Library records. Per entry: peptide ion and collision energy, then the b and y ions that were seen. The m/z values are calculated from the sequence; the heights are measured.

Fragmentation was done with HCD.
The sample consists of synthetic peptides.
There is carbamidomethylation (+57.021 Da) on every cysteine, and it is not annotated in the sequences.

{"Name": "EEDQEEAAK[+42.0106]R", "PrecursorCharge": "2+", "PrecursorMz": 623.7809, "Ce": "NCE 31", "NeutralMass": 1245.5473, "mz": [616.341, 745.384, 487.299, 416.262, 988.469, 345.224, 175.119, 873.442, 259.092, 502.178, 631.221], "ab": [1000, 860, 800, 620, 510, 290, 230, 220, 210, 60, 30], "ion": ["y5", "y6", "y4", "y3", "y8", "y2", "y1", "y7", "b2", "b4", "b5"]}

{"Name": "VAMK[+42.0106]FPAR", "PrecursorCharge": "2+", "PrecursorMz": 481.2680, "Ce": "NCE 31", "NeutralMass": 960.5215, "mz": [490.277, 791.423, 660.383, 343.209, 171.113, 862.460, 396.215, 302.153, 330.695, 175.119, 431.734, 472.259], "ab": [1000, 880, 800, 490, 330, 330, 320, 220, 130, 120, 110, 90], "ion": ["y4", "y6", "y5", "y3", "b2", "y7", "y6(2+)", "b3", "y5(2+)", "y1", "y7(2+)", "b4"]}

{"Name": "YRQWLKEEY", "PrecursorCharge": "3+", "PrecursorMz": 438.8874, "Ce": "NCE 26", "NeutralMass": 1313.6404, "mz": [567.291, 182.081, 747.394, 634.310, 568.261, 502.769, 448.230, 681.345, 317.658, 320.172, 576.296, 875.489, 374.200, 224.619, 341.176, 434.216, 440.166], "ab": [1000, 700, 470, 450, 410, 340, 260, 190, 170, 130, 90, 80, 40, 30, 20, 20, 20], "ion": ["b8(2+)", "y1", "b5", "b4", "y4", "b7(2+)", "b3", "y5", "b4(2+)", "b2", "y8(2+)", "b6", "b5(2+)", "b3(2+)", "y5(2+)", "y6(2+)", "y3"]}

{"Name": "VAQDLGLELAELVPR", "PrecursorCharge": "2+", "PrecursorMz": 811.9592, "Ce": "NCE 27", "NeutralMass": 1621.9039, "mz": [1096.636, 272.172, 926.531, 797.488, 684.404, 1324.747, 1039.615, 1209.720, 371.240, 414.198, 613.367, 527.282, 299.171, 484.324, 171.113, 826.430, 584.304, 697.388, 726.906, 939.515, 1139.594, 1252.678, 1010.552, 1351.747, 1452.806, 175.119, 762.425], "ab": [1000, 490, 480, 300, 280, 280, 230, 220, 200, 180, 160, 120, 100, 100, 80, 80, 70, 60, 60, 60, 50, 50, 40, 30, 30, 20, 10], "ion": ["y10", "y2", "y8", "y7", "y6", "y12", "y9", "y11", "y3", "b4", "y5", "b5", "b3", "y4", "b2", "b8", "b6", "b7", "y13(2+)", "b9", "b11", "b12", "b10", "b13", "y13", "y1", "y14(2+)"]}

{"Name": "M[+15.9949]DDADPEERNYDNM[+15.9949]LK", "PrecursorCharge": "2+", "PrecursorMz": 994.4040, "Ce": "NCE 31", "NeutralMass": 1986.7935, "mz": [712.827, 564.161, 378.097, 521.275, 263.070, 1424.647, 147.113, 260.197, 805.859, 863.373, 1467.533, 449.134, 407.232, 791.292, 864.809, 599.780, 664.301, 734.270, 913.408, 1198.552, 1352.506, 636.302, 770.341, 799.365, 1069.510, 1539.674], "ab": [1000, 410, 290, 290, 250, 230, 220, 200, 150, 150, 140, 110, 80, 80, 70, 50, 40, 40, 40, 40, 40, 30, 30, 30, 30, 30], "ion": ["y11(2+)", "b5", "b3", "y4", "b2", "y11", "y1", "y2", "y13(2+)", "y14(2+)", "b12", "b4", "y3", "b13(2+)", "b14(2+)", "y9(2+)", "y10(2+)", "b12(2+)", "y7", "y9", "b11", "y5", "y12(2+)", "y6", "y8", "y12"]}

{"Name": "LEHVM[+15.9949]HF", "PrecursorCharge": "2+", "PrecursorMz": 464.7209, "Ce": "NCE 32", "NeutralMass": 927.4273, "mz": [303.145, 343.658, 166.086, 380.193, 450.181, 686.308, 549.249, 243.134, 408.179, 479.261, 382.181, 763.356, 626.297, 815.350], "ab": [1000, 793, 563, 517, 425, 402, 264, 230, 207, 195, 115, 103, 92, 92], "ion": ["y2", "y5(2+)", "y1", "b3", "y3", "y5", "y4", "b2", "y6(2+)", "b4", "b6(2+)", "b6", "b5", "y6"]}

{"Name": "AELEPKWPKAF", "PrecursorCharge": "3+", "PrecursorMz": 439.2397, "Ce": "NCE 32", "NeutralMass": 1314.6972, "mz": [462.271, 437.253, 648.350, 201.087, 873.498, 166.086, 237.123, 365.218, 776.445, 388.726, 314.171, 540.298, 558.316, 1002.541, 231.639, 501.774, 622.837], "ab": [1000, 730, 590, 560, 550, 480, 260, 210, 130, 70, 60, 60, 60, 40, 20, 20, 20], "ion": ["y4", "y7(2+)", "y5", "b2", "y7", "y1", "y2", "y3", "y6", "y6(2+)", "b3", "b9(2+)", "y9(2+)", "y8", "y4(2+)", "y8(2+)", "y10(2+)"]}

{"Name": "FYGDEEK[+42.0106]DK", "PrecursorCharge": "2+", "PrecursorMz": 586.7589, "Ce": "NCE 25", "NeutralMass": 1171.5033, "mz": [862.379, 311.139, 1025.442, 513.225, 690.330, 805.357, 368.160, 432.245, 561.288, 262.140, 483.187], "ab": [1000, 180, 160, 110, 60, 60, 30, 30, 30, 20, 20], "ion": ["y7", "b2", "y8", "y8(2+)", "y5", "y6", "b3", "y3", "y4", "y2", "b4"]}

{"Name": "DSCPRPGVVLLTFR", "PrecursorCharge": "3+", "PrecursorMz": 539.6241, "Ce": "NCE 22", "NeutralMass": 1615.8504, "mz": [627.888, 536.319, 707.903, 649.403, 423.235, 484.735, 541.277, 869.393, 968.462, 363.097, 435.200, 203.066, 325.205, 597.819, 374.739, 748.472, 268.663, 322.187, 1081.546, 501.311, 579.361, 616.251, 648.342, 770.325], "ab": [1000, 400, 280, 270, 240, 240, 200, 140, 140, 90, 90, 70, 70, 70, 50, 50, 40, 40, 40, 30, 20, 20, 20, 10], "ion": ["y11(2+)", "y4", "y12(2+)", "y5", "y3", "b9(2+)", "b10(2+)", "b8", "b9", "b3", "b8(2+)", "b2", "y5(2+)", "b11(2+)", "y6(2+)", "y6", "y4(2+)", "y2", "b10", "y9(2+)", "y10(2+)", "b5", "b12(2+)", "b7"]}

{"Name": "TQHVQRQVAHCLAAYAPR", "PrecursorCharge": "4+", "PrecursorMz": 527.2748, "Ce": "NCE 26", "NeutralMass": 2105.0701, "mz": [626.329, 648.346, 577.309, 510.597, 449.223, 506.272, 486.918, 673.331, 593.315, 230.114, 343.209, 580.642, 765.391, 761.430, 800.910, 461.234, 534.276, 547.619, 729.873, 272.172, 367.172, 466.241, 524.786, 1048.565, 175.119, 504.933, 678.846], "ab": [1000, 903, 709, 581, 548, 484, 419, 290, 226, 194, 194, 161, 161, 129, 129, 97, 97, 97, 97, 65, 65, 65, 65, 65, 32, 32, 32], "ion": ["y16(3+)", "y6", "y5", "b13(3+)", "b11(3+)", "y4", "b12(3+)", "b11(2+)", "b10(2+)", "b2", "y3", "y15(3+)", "b13(2+)", "y7", "b14(2+)", "y8(2+)", "b14(3+)", "y14(3+)", "b12(2+)", "y2", "b3", "b4", "b9(2+)", "b9", "y1", "y13(3+)", "y12(2+)"]}

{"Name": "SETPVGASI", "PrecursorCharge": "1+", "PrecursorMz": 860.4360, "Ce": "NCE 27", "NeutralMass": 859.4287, "mz": [543.314, 642.309, 644.361, 514.251, 729.341, 318.130, 571.272, 347.193, 415.182, 217.082, 219.134, 446.261], "ab": [1000, 280, 210, 130, 130, 110, 60, 40, 40, 30, 30, 20], "ion": ["y6", "b7", "y7", "b5", "b8", "b3", "b6", "y4", "b4", "b2", "y2", "y5"]}